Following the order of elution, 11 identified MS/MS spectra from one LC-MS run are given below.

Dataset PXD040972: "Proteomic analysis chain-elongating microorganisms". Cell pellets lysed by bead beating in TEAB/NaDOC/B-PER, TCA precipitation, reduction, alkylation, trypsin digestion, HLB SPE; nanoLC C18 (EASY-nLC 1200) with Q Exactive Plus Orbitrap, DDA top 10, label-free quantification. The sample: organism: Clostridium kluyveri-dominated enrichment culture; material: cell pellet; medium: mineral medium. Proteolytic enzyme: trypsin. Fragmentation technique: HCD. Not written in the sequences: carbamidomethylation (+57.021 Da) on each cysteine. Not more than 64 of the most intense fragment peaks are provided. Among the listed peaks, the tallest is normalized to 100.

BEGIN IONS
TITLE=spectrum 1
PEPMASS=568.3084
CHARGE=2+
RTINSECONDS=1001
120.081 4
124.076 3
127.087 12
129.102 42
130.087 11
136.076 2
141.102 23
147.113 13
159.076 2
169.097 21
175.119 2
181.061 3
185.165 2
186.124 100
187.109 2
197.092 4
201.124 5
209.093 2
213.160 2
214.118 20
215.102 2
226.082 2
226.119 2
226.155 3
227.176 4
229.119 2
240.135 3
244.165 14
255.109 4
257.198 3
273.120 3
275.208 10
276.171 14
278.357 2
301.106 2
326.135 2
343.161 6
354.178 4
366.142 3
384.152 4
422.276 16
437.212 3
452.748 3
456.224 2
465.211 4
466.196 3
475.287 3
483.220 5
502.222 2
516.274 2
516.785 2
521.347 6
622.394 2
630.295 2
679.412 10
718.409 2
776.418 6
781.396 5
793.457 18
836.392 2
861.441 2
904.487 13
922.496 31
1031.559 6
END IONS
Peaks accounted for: y1 (147.113), y2 (275.208), y3 (422.276), y4 (521.347), y5 (622.394), y6 (679.412), y7 (793.457), y8 (922.496), b2 (214.118), b3 (343.161), y1-H2O (129.102), y1-NH3 (130.087), y2-H2O (257.198), y8-H2O (904.487), y8-H2O(2+) (452.748), b2-NH3 (197.092), b3-NH3 (326.135), a2 (186.124), internal GT (159.076), internal TV (201.124), internal VE (229.119), internal NGT-H2O (255.109), internal NGT (273.120), internal FK (276.171), imm. F (120.081)
Interpretation: NVENGTVFKK
Posterior probability: 99%
Alternatives: none
Modifications: none | Mass error: -0.9 ppm | Matched intensity: 67% | Observed mass: 1134.602 Da | Order not shown by the fragments: N1-V2

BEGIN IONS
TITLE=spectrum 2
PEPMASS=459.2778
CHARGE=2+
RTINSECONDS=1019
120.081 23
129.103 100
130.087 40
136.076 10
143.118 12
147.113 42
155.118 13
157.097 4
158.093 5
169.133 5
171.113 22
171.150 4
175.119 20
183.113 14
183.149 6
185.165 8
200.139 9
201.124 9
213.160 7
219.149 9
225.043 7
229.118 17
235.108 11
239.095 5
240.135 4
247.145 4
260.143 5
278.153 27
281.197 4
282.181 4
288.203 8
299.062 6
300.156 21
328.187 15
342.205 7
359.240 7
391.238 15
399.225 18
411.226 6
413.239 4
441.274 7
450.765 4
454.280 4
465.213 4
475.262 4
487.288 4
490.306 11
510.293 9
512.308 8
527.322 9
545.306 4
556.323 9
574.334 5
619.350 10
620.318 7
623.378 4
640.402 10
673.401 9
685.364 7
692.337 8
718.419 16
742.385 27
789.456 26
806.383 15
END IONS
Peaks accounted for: y1 (147.113), y2 (278.153), y3 (391.238), y4 (490.306), y5 (619.350), y6 (718.419), y7 (789.456), b2 (200.139), b5 (527.322), b6 (640.402), y1-H2O (129.103), y1-NH3 (130.087), y2-H2O (260.143), b2-NH3 (183.113), b3-H2O (281.197), b3-NH3 (282.181), b4-NH3 (411.226), b5-NH3 (510.293), b6-NH3 (623.378), prec-NH3(2+) (450.765), internal AVE (300.156), internal VEV (328.187), internal EVL (342.205), internal AVEV (399.225), internal VEVL (441.274)
Interpretation: KAVEVLMK
Posterior probability: 99%
Alternatives: none
Modifications: none | Mass error: -0.6 ppm | Matched intensity: 56% | Observed mass: 916.541 Da | Order not shown by the fragments: none

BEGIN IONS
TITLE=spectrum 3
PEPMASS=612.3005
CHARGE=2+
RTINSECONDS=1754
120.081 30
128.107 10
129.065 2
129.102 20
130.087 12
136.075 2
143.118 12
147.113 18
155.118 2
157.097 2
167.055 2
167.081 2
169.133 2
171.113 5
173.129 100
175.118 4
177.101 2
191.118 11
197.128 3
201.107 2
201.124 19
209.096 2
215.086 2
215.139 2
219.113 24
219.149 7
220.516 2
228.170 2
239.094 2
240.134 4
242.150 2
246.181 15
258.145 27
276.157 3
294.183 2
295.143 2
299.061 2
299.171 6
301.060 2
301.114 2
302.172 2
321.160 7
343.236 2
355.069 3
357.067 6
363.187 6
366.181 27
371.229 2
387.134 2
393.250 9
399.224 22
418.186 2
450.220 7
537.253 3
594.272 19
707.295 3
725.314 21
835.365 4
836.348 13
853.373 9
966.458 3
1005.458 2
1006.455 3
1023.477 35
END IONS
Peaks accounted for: y1 (147.113), y2 (276.157), y3 (363.187), y4 (450.220), y5 (537.253), y6 (594.272), y7 (725.314), y8 (853.373), y9 (966.458), y10 (1023.477), b2 (201.124), b3 (258.145), b4 (371.229), y1-H2O (129.102), y1-NH3 (130.087), y8-H2O (835.365), y8-NH3 (836.348), y8-H2O(2+) (418.186), y10-NH3 (1006.455), b3-H2O (240.134), a2 (173.129), a4 (343.236), internal GL-CO (143.118), internal VG (157.097), internal GL (171.113), internal LQ (242.150), internal GLQ (299.171)
Interpretation: TVGLQMGSSSEK
Posterior probability: 99%
Alternatives: none
Modifications: none | Mass error: +0.1 ppm | Matched intensity: 62% | Observed mass: 1222.586 Da | Order not shown by the fragments: T1-V2

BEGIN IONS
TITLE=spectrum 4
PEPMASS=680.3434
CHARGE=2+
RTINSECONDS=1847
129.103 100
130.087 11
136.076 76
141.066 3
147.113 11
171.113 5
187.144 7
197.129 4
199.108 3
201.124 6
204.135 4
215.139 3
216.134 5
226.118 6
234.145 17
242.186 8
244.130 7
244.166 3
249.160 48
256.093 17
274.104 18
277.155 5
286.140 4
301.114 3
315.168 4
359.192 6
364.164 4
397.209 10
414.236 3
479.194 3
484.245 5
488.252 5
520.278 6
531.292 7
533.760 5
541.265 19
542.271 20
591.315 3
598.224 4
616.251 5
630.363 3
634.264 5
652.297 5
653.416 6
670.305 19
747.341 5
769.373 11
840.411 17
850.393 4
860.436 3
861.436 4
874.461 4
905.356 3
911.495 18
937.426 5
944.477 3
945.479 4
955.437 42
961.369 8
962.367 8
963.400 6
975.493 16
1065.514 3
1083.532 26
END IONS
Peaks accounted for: y1 (147.113), y2 (234.145), y3 (397.209), y4 (484.245), y5 (541.265), y6 (670.305), y7 (769.373), y8 (840.411), y9 (955.437), y10 (1083.532), y10(2+) (542.271), b2 (277.155), b4 (520.278), b5 (591.315), y1-H2O (129.103), y1-NH3 (130.087), y2-H2O (216.134), y6-H2O (652.297), y9-H2O (937.426), y10-H2O (1065.514), y10-NH3(2+) (533.760), a2 (249.160), internal AV (171.113), internal LK (242.186), internal KD (244.130), internal EGS-H2O (256.093), internal EGS (274.104), internal DAV (286.140), internal KDA (315.168), internal KDAV (414.236), imm. Y (136.076)
Interpretation: YLKDAVEGSYSK
Posterior probability: 99%
Alternatives: none
Modifications: none | Mass error: +0.3 ppm | Matched intensity: 75% | Observed mass: 1358.672 Da | Order not shown by the fragments: Y1-L2

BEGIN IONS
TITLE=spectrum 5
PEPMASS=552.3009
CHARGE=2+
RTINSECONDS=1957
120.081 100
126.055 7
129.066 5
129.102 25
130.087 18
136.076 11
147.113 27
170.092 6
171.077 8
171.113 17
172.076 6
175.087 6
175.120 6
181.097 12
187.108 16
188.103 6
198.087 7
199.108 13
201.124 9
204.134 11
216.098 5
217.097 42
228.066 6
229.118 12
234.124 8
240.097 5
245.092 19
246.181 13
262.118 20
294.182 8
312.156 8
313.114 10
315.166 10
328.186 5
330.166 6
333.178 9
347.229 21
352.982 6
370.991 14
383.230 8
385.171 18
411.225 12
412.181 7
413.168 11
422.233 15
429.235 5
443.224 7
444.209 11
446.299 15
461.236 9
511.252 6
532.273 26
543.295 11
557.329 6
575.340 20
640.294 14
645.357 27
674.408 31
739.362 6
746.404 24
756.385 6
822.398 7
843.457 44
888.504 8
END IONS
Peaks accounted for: y1 (147.113), y2 (246.181), y3 (347.229), y4 (446.299), y5 (575.340), y6 (674.408), y8 (888.504), b2 (216.098), y1-H2O (129.102), y1-NH3 (130.087), y5-H2O (557.329), b2-H2O (198.087), b3-H2O (313.114), b4-H2O (412.181), b4-NH3 (413.168), b5-H2O (511.252), b6-H2O (640.294), b7-H2O (739.362), a2 (188.103), prec-H2O(2+) (543.295), internal EVT-H2O (312.156), internal VVE (328.186), internal EVT (330.166), internal VEVT (429.235)
Interpretation: QSDVVEVTVK
Posterior probability: 99%
Alternatives: none
Modifications: none | Mass error: +0.2 ppm | Matched intensity: 32% | Observed mass: 1102.587 Da | Order not shown by the fragments: Q1-S2, D3-V4

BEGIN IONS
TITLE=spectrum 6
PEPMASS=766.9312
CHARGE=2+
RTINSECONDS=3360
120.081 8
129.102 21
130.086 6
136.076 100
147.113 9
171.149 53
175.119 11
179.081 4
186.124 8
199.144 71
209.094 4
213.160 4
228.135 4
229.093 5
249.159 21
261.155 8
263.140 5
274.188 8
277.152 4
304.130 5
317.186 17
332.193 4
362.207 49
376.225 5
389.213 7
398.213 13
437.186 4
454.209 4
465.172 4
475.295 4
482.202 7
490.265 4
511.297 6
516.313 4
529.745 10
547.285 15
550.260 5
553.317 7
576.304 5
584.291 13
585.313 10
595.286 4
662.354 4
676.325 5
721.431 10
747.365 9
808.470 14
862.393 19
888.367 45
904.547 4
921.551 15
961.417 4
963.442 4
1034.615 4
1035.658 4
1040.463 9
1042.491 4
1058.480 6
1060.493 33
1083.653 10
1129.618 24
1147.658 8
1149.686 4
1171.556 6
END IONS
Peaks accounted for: y1 (147.113), y2 (261.155), y3 (398.213), y4 (511.297), y6 (721.431), y7 (808.470), y8 (921.551), y9 (1034.615), y1-NH3 (130.086), b5-NH3 (482.202), b6-NH3 (595.286), a2 (129.102)
Interpretation: VGNNNIISPLLHNK
Posterior probability: 90%
Alternatives: none
Modifications: none | Mass error: +0.5 ppm | Matched intensity: 15% | Observed mass: 1531.848 Da | Order not shown by the fragments: V1-N5, P9-L10

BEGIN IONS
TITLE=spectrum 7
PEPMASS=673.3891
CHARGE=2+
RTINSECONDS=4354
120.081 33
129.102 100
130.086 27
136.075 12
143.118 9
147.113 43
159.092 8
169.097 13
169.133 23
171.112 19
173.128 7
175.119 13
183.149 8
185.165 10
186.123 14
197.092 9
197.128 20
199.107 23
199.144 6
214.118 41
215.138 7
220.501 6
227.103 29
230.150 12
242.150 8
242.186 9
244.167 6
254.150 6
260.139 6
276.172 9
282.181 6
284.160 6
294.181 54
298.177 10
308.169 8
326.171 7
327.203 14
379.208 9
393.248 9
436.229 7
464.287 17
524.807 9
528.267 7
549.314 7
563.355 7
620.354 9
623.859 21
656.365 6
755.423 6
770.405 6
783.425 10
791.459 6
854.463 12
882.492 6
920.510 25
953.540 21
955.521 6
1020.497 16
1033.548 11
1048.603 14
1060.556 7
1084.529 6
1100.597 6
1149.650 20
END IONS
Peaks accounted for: y1 (147.113), y2 (294.181), y3 (393.248), y4 (464.287), y5 (563.355), y7 (791.459), y8 (920.510), y9 (1048.603), y9(2+) (524.807), y10 (1149.650), y11(2+) (623.859), b2 (197.128), b3 (298.177), b7 (783.425), b8 (882.492), y1-H2O (129.102), y1-NH3 (130.086), y2-H2O (276.172), a2 (169.133), internal VA-CO (143.118), internal VA (171.112), internal PT (199.107), internal TK (230.150), internal PTK (327.203), imm. F (120.081)
Interpretation: VPTKEDLVAVFK
Posterior probability: 99%
Alternatives: none
Modifications: none | Mass error: -1.2 ppm | Matched intensity: 58% | Observed mass: 1344.764 Da | Order not shown by the fragments: D6-L7

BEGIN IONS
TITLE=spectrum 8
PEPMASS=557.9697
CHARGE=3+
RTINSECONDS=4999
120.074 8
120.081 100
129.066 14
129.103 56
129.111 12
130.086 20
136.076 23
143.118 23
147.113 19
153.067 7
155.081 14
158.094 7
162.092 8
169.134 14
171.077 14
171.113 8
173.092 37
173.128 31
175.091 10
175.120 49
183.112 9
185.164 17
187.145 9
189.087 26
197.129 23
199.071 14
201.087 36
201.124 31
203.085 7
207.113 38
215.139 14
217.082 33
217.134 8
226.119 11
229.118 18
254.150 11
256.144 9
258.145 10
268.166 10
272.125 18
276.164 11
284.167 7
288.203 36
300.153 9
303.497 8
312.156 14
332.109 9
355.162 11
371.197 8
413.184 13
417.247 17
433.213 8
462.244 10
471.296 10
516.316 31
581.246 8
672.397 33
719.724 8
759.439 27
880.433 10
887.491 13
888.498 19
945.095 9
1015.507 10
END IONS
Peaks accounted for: y1 (175.120), y2 (288.203), y3 (417.247), y4 (516.316), y7 (759.439), y8 (887.491), b2 (201.087), b3 (272.125), b4 (371.197), y1-NH3 (158.094), a2 (173.092)
Interpretation: AEAVEATLQSGVVEIR
Posterior probability: 99%
Alternatives: none
Modifications: none | Mass error: +2.0 ppm | Matched intensity: 24% | Observed mass: 1670.887 Da | Order not shown by the fragments: A1-E2, E5-L8, S10-V12

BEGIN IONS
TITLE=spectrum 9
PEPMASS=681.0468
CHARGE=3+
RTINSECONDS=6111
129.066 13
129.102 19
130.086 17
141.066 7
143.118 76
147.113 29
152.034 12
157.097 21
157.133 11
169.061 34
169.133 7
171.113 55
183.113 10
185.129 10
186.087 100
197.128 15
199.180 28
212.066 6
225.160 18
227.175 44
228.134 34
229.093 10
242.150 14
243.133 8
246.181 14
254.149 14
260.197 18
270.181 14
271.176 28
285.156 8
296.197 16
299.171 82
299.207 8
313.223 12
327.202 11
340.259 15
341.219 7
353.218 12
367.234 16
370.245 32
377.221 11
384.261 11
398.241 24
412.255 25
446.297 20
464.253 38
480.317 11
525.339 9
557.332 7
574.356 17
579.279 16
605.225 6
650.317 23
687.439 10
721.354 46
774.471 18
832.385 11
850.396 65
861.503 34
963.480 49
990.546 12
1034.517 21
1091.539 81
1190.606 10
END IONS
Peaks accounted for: y1 (147.113), y2 (260.197), y4 (446.297), y5 (574.356), y6 (687.439), y7 (774.471), y8 (861.503), y9 (990.546), b2 (186.087), b3 (299.171), b4 (412.255), b5 (525.339), y1-H2O (129.102), y1-NH3 (130.086), y5-NH3 (557.332), b2-NH3 (169.061), a3 (271.176), a4 (384.261), internal ILL (340.259)
Interpretation: GQILLLANNNESSIQSVIK
Posterior probability: 99%
Alternatives: none
Modifications: none | Mass error: -1.4 ppm | Matched intensity: 34% | Observed mass: 2040.119 Da | Order not shown by the fragments: G1-Q2, L6-N10, S16-V17
Further peaks fit a co-eluting peptide: GLVGAIEAADSMVK (2+, m/z 680.86): b2 (171.113), y2 (246.181), b3 (270.181), b4 (327.202), y3 (377.221), b5 (398.241), y4 (464.253), y5 (579.279), y6 (650.317), y7 (721.354), y8 (850.396), y9 (963.480), y10 (1034.517), y11 (1091.539), y12 (1190.606)

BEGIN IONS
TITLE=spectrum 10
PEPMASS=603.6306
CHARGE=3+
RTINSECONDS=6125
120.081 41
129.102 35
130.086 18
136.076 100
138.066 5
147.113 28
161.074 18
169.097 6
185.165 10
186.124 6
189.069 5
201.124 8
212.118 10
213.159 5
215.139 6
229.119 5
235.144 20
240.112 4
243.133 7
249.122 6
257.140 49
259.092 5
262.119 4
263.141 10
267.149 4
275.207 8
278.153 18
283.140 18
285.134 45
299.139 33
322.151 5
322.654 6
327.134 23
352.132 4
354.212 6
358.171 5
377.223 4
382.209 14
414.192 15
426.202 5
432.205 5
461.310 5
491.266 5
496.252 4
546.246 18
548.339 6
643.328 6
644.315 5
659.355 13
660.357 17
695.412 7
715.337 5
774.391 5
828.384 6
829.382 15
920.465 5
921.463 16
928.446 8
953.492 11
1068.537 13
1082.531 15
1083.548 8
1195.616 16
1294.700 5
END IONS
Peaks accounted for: y1 (147.113), y2 (275.207), y4 (461.310), y5 (548.339), y6 (695.412), y8 (953.492), y9 (1082.531), y10 (1195.616), b2 (189.069), b3 (352.132), y1-H2O (129.102), y1-NH3 (130.086), a2 (161.074), internal YYV (426.202), imm. F (120.081), imm. Y (136.076)
Interpretation: GMYYVLEEEFSSVKK
Posterior probability: 99%
Alternatives: none
Modifications: none | Mass error: -0.1 ppm | Matched intensity: 38% | Observed mass: 1807.870 Da | Order not shown by the fragments: G1-M2, Y4-V5, S12-V13

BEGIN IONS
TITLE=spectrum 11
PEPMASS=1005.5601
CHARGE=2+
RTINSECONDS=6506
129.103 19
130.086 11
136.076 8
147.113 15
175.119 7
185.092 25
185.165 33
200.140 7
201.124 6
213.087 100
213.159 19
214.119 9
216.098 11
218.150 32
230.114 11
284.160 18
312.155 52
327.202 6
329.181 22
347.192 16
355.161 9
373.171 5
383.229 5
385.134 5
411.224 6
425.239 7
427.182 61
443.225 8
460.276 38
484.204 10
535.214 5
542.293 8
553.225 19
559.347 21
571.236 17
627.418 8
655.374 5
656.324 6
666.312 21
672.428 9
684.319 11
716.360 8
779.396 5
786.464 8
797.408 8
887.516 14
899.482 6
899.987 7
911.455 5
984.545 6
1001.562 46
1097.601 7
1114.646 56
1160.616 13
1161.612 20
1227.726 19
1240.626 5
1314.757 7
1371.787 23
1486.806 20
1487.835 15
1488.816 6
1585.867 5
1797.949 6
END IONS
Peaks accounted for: y1 (147.113), y2 (218.150), y3 (347.192), y4 (460.276), y5 (559.347), y6 (672.428), y7 (786.464), y8 (887.516), y9 (1001.562), y10 (1114.646), y11 (1227.726), y12 (1314.757), y13 (1371.787), y14 (1486.806), y15 (1585.867), y17 (1797.949), y17(2+) (899.482), b2 (213.159), b4 (425.239), y1-H2O (129.103), y1-NH3 (130.086), y2-H2O (200.140), y2-NH3 (201.124), y3-H2O (329.181), y9-NH3 (984.545), a2 (185.165), internal PD-CO (185.092), internal PD (213.087), internal NT (216.098), internal PDV (312.155), internal NLV (327.202), internal DGSI (373.171), internal PDVD (427.182), internal INTN (443.225), internal PDVDG (484.204), internal PDVDGS (571.236), y17(2+) isotope (899.987)
Interpretation: VLPDVDGSIINTNLVLEAK
Posterior probability: 99%
Alternatives: none
Modifications: none | Mass error: +0.6 ppm | Matched intensity: 75% | Observed mass: 2009.106 Da | Order not shown by the fragments: V1-L2, P3-D4